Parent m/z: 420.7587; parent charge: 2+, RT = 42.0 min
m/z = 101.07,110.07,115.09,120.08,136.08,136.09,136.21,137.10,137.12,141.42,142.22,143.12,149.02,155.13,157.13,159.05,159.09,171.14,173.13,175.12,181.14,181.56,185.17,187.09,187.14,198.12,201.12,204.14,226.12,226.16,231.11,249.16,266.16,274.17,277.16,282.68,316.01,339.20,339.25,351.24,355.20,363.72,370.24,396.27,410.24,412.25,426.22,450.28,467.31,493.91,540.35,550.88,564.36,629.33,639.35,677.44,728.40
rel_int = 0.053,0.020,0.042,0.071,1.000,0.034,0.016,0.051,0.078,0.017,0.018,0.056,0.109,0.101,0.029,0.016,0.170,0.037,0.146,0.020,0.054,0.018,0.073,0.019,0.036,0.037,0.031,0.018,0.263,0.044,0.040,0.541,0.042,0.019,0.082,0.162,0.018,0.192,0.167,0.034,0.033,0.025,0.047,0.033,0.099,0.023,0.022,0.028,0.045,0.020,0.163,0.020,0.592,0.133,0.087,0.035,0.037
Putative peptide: YIPQLAK(+8.01)
Estimated confidence: 0.70
Also possible: YLPQLAK(+8.01) (confidence 0.25)
Mass alone cannot separate the I and L versions.
Fragment ions under the best match:
155.13,y1+
226.16,y2+
339.25,y3+
467.31,y4+
564.36,y5+
282.68,y5++
677.44,y6+
277.16,b2+
137.12,y1-H2O+
450.28,y4-NH3+
274.17,y5-NH3++
249.16,a2+
412.25,parent-NH3++
198.12,int PQ-CO
226.12,int PQ
339.20,int IPQ
410.24,int PQLA
101.07,immonium Q
136.08,immonium Y

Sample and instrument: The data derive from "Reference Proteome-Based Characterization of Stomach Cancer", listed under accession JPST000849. The sample originates from Homo sapiens. Gastric cancer cell lysates mixed with a heavy SILAC-labelled reference proteome, digested, peptides fractionated, and fractions analysed by LC-MS/MS on a Q Exactive. Conditions of this sample: strain: MKN-74; material: cells; health: stomach cancer; fraction: fraction 7. Protease for the digest: trypsin. The mass spectrometer used was Q Exactive, with HCD as the fragmentation method.